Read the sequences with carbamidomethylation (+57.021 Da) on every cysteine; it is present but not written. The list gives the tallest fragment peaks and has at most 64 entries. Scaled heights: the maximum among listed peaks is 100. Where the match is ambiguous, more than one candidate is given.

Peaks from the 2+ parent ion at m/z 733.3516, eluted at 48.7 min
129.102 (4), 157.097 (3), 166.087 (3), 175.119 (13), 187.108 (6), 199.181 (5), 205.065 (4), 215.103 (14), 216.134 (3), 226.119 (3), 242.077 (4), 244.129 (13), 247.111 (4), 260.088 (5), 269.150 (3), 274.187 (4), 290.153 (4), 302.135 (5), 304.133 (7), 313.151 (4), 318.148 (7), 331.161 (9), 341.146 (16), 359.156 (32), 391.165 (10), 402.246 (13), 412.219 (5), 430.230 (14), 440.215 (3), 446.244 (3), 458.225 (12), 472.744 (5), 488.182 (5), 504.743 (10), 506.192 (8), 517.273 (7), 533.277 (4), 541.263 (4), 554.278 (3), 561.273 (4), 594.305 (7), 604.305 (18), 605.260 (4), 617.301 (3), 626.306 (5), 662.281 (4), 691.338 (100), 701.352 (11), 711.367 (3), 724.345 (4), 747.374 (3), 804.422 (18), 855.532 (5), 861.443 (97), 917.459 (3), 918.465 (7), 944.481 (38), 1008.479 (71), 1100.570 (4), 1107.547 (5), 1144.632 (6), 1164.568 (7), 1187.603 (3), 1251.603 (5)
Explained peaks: 129.10 is int GV-CO | 157.10 is int GV | 175.12 is y1 | 187.11 is a2 | 205.07 is int M[+15.9949]G | 215.10 is b2 | 226.12 is int SGV-H2O | 242.08 is int DSG-H2O | 244.13 is int SGV | 247.11 is int VM[+15.9949] | 260.09 is int DSG | 274.19 is y2 | 302.14 is b3 | 304.13 is int GVM[+15.9949] | 318.15 is int M[+15.9949]GI | 331.16 is a4 | 341.15 is b4-H2O | 359.16 is b4 | 391.17 is int SGVM[+15.9949] | 402.25 is y3 | 430.23 is a5 | 440.22 is b5-H2O | 458.23 is b5 | 472.74 is y9-CH4SO^2 | 504.74 is y9^2 | 517.27 is y4 | 541.26 is b6-CH4SO | 554.28 is y10^2 | 594.31 is y12-CH4SO^2 | 604.31 is y5 | 605.26 is b6 | 617.30 is y12-H2O^2 | 626.31 is y12^2 | 662.28 is b7 | 691.34 is y6 | 701.35 is prec-CH4SO^2 | 711.37 is b8-CH4SO | 724.35 is prec-H2O^2 | 804.42 is y7 | 861.44 is y8 | 944.48 is y9-CH4SO | 1008.48 is y9 | 1100.57 is y11-CH4SO | 1107.55 is y10 | 1164.57 is y11 | 1187.60 is y12-CH4SO | 1251.60 is y12
Rank 1: VDSGVM[+15.9949]GISSDQVR
Match probability: 0.99
PTMs: oxidation on M6 | Error: +0.5 ppm | Taxon: Homo sapiens | Neutral mass: 1464.689 Da

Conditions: The material is from Homo sapiens. Experimental condition: material: saliva; clinical group: healthy; fraction: 1. Frag. method: HCD.